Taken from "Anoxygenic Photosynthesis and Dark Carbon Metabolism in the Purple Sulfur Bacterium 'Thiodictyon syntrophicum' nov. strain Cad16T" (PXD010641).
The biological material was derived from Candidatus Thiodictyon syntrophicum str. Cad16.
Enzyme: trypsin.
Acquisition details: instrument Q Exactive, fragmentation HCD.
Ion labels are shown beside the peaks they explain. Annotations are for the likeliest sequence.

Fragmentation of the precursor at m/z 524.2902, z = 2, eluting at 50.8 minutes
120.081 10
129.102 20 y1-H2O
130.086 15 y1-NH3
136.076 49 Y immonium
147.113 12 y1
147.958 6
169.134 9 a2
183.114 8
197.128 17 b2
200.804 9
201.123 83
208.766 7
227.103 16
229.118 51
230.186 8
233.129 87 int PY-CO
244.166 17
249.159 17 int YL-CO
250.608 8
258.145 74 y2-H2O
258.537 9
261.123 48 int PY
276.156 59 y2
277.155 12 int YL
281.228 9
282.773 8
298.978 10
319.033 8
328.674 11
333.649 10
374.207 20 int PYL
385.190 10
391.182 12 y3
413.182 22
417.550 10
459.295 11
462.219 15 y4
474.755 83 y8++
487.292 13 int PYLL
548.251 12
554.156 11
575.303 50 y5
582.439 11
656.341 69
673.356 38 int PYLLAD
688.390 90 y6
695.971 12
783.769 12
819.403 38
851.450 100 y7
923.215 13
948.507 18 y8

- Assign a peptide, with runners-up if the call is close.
  - VPYLLADEK [almost certain]

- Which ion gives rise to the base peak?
  The ion at m/z 851.450 is y7, corresponding to the last 7 residues (YLLADEK), charge 1+.

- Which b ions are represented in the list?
  b2.

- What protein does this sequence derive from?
  Light-harvesting protein (THSYN_31030, A0A2K8UJL2), residues 3 to 11.